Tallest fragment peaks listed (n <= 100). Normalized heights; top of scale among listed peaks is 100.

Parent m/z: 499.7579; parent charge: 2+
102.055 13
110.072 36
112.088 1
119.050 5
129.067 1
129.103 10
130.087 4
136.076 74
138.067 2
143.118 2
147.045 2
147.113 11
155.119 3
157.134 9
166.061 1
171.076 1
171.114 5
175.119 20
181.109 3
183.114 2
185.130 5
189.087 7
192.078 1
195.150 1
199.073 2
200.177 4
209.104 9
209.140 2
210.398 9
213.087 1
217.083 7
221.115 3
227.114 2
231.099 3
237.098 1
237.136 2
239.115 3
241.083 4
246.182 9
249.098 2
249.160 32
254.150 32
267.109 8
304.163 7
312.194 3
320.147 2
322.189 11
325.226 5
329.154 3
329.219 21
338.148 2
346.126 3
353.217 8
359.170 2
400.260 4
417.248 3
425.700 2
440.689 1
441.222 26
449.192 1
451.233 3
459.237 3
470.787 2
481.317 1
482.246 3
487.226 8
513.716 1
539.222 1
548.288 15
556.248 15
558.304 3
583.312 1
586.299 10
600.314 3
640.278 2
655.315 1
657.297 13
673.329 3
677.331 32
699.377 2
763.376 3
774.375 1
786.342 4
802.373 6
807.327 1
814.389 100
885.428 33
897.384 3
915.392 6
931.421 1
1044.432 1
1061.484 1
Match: IAHEMIER
Match confidence: 0.99
Modifications: none
Elemental formula: C42H71N13O13S
Calculated monoisotopic mass: 997.5015 Da
Error: -0.3 ppm
Share of listed intensity explained: 39%
Backbone bonds with an ion: 7 of 7
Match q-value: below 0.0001
Organism: Bacillus subtilis
Measured neutral mass: 997.501 Da
Order not fixed by the main ion series: none
Fragment assignments: {"814.389": "y6", "110.072": "H immonium", "885.428": "y7", "677.331": "y5", "175.119": "y1", "548.288": "y4", "102.055": "E immonium", "322.189": "b3", "157.134": "a2", "304.163": "y2", "185.130": "b2", "417.248": "y3", "451.233": "b4", "338.148": "AHE internal", "112.088": "R-NH3 immonium"}

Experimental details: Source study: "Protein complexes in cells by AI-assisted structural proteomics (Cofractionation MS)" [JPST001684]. The biological material was derived from Bacillus subtilis subsp. subtilis str. 168. Sample details: strain: 168. Protease used: trypsin. What were the spectra measured on? Q Exactive.